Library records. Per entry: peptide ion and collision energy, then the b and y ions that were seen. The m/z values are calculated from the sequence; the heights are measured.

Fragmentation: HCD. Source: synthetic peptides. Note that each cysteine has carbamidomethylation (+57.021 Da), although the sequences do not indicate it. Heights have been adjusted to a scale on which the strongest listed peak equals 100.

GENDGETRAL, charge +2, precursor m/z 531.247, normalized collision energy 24
1) 132.102, 12.0 <y1>
2) 187.071, 70.0 <b2>
3) 203.139, 21.0 <y2>
4) 301.114, 21.0 <b3>
5) 359.240, 22.0 <y3>
6) 381.193, 2.0 <y7^2>
7) 416.141, 42.0 <b4>
8) 430.181, 8.0 <b8^2>
9) 438.215, 90.0 <y8^2>
10) 460.288, 76.0 <y4>
11) 465.699, 22.0 <b9^2>
12) 473.163, 4.0 <b5>
13) 502.736, 6.0 <y9^2>
14) 589.330, 24.0 <y5>
15) 602.205, 10.0 <b6>
16) 646.352, 100.0 <y6>
17) 703.253, 3.0 <b7>
18) 761.379, 53.0 <y7>
19) 859.354, 16.0 <b8>
20) 875.422, 63.0 <y8>
21) 930.391, 9.0 <b9>

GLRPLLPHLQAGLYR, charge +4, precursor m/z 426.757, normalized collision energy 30
1) 171.113, 7.0 <b2>
2) 175.119, 24.0 <y1>
3) 254.648, 2.0 <y4^2>
4) 269.179, 3.0 <b5^2>
5) 325.721, 9.0 <b6^2>
6) 327.214, 19.0 <b3>
7) 338.182, 80.0 <y2>
8) 374.247, 7.0 <b7^2>
9) 424.267, 2.0 <b4>
10) 442.777, 37.0 <b8^2>
11) 451.266, 47.0 <y3>
12) 479.267, 28.0 <y8^2>
13) 499.319, 16.0 <b9^2>
14) 508.288, 41.0 <y4>
15) 511.972, 9.0 <y13^3>
16) 527.793, 45.0 <y9^2>
17) 537.351, 100.0 <b5>
18) 563.348, 34.0 <b10^2>
19) 579.325, 19.0 <y5>
20) 598.867, 8.0 <b11^2>
21) 627.378, 9.0 <b12^2>
22) 650.435, 23.0 <b6>
23) 707.383, 30.0 <y6>
24) 820.468, 51.0 <y7>
25) 884.547, 4.0 <b8>
26) 957.526, 7.0 <y8>

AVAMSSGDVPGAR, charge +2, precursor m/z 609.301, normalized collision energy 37
1) 171.113, 72.0 <b2>
2) 175.119, 12.0 <y1>
3) 242.150, 65.0 <b3>
4) 303.178, 3.0 <y3>
5) 400.230, 56.0 <y4>
6) 499.299, 93.0 <y5>
7) 614.326, 9.0 <y6>
8) 671.347, 27.0 <y7>
9) 758.379, 43.0 <y8>
10) 845.411, 100.0 <y9>
11) 976.452, 32.0 <y10>
12) 1047.489, 42.0 <y11>

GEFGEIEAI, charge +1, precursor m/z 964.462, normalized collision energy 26
1) 132.102, 3.0 <y1>
2) 187.071, 17.0 <b2>
3) 203.139, 10.0 <y2>
4) 332.182, 6.0 <y3>
5) 334.140, 65.0 <b3>
6) 391.161, 17.0 <b4>
7) 445.266, 22.0 <y4>
8) 520.204, 99.0 <b5>
9) 631.330, 4.0 <y6>
10) 633.288, 99.0 <b6>
11) 762.330, 86.0 <b7>
12) 778.398, 21.0 <y7>
13) 833.368, 100.0 <b8>

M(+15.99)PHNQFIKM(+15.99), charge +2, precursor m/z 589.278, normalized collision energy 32
1) 166.053, 100.0 <y1>
2) 245.095, 11.0 <b2>
3) 294.148, 70.0 <y2>
4) 312.632, 5.0 <b5^2>
5) 382.154, 6.0 <b3>
6) 386.166, 8.0 <b6^2>
7) 407.232, 13.0 <y3>
8) 467.234, 87.0 <y7^2>
9) 496.197, 7.0 <b4>
10) 515.761, 14.0 <y8^2>
11) 624.256, 14.0 <b5>
12) 682.359, 5.0 <y5>
13) 771.324, 34.0 <b6>
14) 796.402, 19.0 <y6>
15) 884.408, 39.0 <b7>
16) 933.461, 19.0 <y7>
17) 1012.503, 10.0 <b8>
18) 1030.514, 5.0 <y8>

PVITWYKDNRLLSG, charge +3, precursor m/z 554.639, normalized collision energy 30
1) 163.071, 11.0 <y2>
2) 197.128, 53.0 <b2>
3) 310.213, 11.0 <b3>
4) 411.260, 6.0 <b4>
5) 451.756, 12.0 <y8^2>
6) 502.266, 3.0 <b8^2>
7) 533.288, 11.0 <y9^2>
8) 597.340, 6.0 <b5>
9) 626.328, 30.0 <y10^2>
10) 659.383, 23.0 <y6>
11) 676.852, 50.0 <y11^2>
12) 693.880, 4.0 <b11^2>
13) 733.394, 100.0 <y12^2>
14) 750.422, 4.0 <b12^2>
15) 774.410, 42.0 <y7>
16) 782.928, 48.0 <y13^2>
17) 902.505, 23.0 <y8>
18) 1065.569, 19.0 <y9>
19) 1251.648, 3.0 <y10>
20) 1352.696, 3.0 <y11>

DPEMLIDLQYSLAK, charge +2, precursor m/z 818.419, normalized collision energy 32
1) 147.113, 9.0 <y1>
2) 213.087, 28.0 <b2>
3) 218.150, 11.0 <y2>
4) 331.234, 5.0 <y3>
5) 342.130, 100.0 <b3>
6) 418.266, 16.0 <y4>
7) 473.170, 34.0 <b4>
8) 581.329, 15.0 <y5>
9) 582.337, 3.0 <y10^2>
10) 586.254, 33.0 <b5>
11) 699.338, 9.0 <b6>
12) 709.388, 11.0 <y6>
13) 814.365, 4.0 <b7>
14) 822.472, 15.0 <y7>
15) 927.449, 2.0 <b8>
16) 937.499, 40.0 <y8>
17) 1050.583, 49.0 <y9>
18) 1055.508, 2.0 <b9>
19) 1163.667, 33.0 <y10>
20) 1294.708, 12.0 <y11>
21) 1423.750, 3.0 <y12>

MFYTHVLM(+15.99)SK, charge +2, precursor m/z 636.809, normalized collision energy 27
1) 147.113, 22.0 <y1>
2) 234.145, 25.0 <y2>
3) 279.116, 98.0 <b2>
4) 365.699, 24.0 <y6^2>
5) 381.180, 9.0 <y3>
6) 416.223, 27.0 <y7^2>
7) 442.180, 13.0 <b3>
8) 494.264, 39.0 <y4>
9) 497.755, 100.0 <y8^2>
10) 543.227, 7.0 <b4>
11) 571.289, 75.0 <y9^2>
12) 593.333, 37.0 <y5>
13) 680.286, 12.0 <b5>
14) 730.392, 68.0 <y6>
15) 779.354, 31.0 <b6>
16) 831.439, 76.0 <y7>
17) 892.439, 11.0 <b7>
18) 994.503, 88.0 <y8>
19) 1039.474, 8.0 <b8>
20) 1141.571, 30.0 <y9>

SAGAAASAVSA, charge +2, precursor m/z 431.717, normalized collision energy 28
1) 159.076, 19.0 <b2>
2) 177.087, 100.0 <y2>
3) 216.098, 5.0 <b3>
4) 276.155, 5.0 <y3>
5) 287.135, 8.0 <b4>
6) 358.172, 14.0 <b5>
7) 429.209, 13.0 <b6>
8) 434.225, 2.0 <y5>
9) 516.241, 10.0 <b7>
10) 587.278, 19.0 <b8>
11) 686.347, 7.0 <b9>

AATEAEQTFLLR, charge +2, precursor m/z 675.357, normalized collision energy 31
1) 143.081, 24.0 <b2>
2) 175.119, 31.0 <y1>
3) 244.129, 31.0 <b3>
4) 288.203, 25.0 <y2>
5) 373.172, 17.0 <b4>
6) 389.235, 2.0 <y6^2>
7) 401.287, 24.0 <y3>
8) 444.209, 9.0 <b5>
9) 489.274, 2.0 <y8^2>
10) 548.355, 29.0 <y4>
11) 553.796, 2.0 <y9^2>
12) 573.251, 4.0 <b6>
13) 604.320, 6.0 <y10^2>
14) 639.838, 1.0 <y11^2>
15) 649.403, 49.0 <y5>
16) 701.310, 1.0 <b7>
17) 777.462, 61.0 <y6>
18) 802.358, 1.0 <b8>
19) 906.504, 81.0 <y7>
20) 977.541, 100.0 <y8>
21) 1106.584, 33.0 <y9>
22) 1207.632, 15.0 <y10>

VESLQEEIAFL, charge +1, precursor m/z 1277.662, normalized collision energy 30
1) 229.118, 44.0 <b2>
2) 316.150, 62.0 <b3>
3) 429.234, 23.0 <b4>
4) 557.293, 53.0 <b5>
5) 686.336, 72.0 <b6>
6) 815.378, 100.0 <b7>
7) 928.462, 37.0 <b8>
8) 999.499, 31.0 <b9>

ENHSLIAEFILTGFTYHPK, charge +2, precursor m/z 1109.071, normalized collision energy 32
1) 147.113, 6.0 <y1>
2) 244.166, 43.0 <y2>
3) 381.152, 65.0 <b3>
4) 381.224, 38.0 <y3>
5) 468.184, 70.0 <b4>
6) 544.288, 15.0 <y4>
7) 581.268, 89.0 <b5>
8) 645.336, 19.0 <y5>
9) 694.352, 78.0 <b6>
10) 765.389, 35.0 <b7>
11) 792.404, 14.0 <y6>
12) 849.425, 32.0 <y7>
13) 894.432, 31.0 <b8>
14) 950.473, 39.0 <y8>
15) 987.528, 20.0 <y17^2>
16) 1041.500, 34.0 <b9>
17) 1063.557, 45.0 <y9>
18) 1154.584, 29.0 <b10>
19) 1176.641, 34.0 <y10>
20) 1267.668, 14.0 <b11>
21) 1323.710, 49.0 <y11>
22) 1368.716, 7.0 <b12>
23) 1452.752, 43.0 <y12>
24) 1523.789, 100.0 <y13>
25) 1636.873, 46.0 <y14>
26) 1673.853, 7.0 <b15>
27) 1749.957, 24.0 <y15>
28) 1836.990, 18.0 <y16>

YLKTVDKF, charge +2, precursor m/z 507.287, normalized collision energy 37
1) 166.086, 61.0 <y1>
2) 277.155, 35.0 <b2>
3) 294.181, 59.0 <y2>
4) 360.700, 15.0 <b6^2>
5) 369.213, 22.0 <y6^2>
6) 405.250, 11.0 <b3>
7) 409.208, 60.0 <y3>
8) 424.747, 2.0 <b7^2>
9) 425.755, 9.0 <y7^2>
10) 506.297, 29.0 <b4>
11) 508.277, 29.0 <y4>
12) 605.366, 7.0 <b5>
13) 609.324, 78.0 <y5>
14) 720.393, 31.0 <b6>
15) 737.419, 100.0 <y6>
16) 848.488, 3.0 <b7>
17) 850.503, 25.0 <y7>

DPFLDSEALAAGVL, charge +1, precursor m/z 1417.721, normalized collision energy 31
1) 360.155, 47.0 <b3>
2) 473.239, 100.0 <b4>
3) 588.266, 33.0 <b5>
4) 675.298, 15.0 <b6>
5) 804.341, 20.0 <b7>
6) 875.378, 83.0 <b8>
7) 988.462, 43.0 <b9>
8) 1059.499, 27.0 <b10>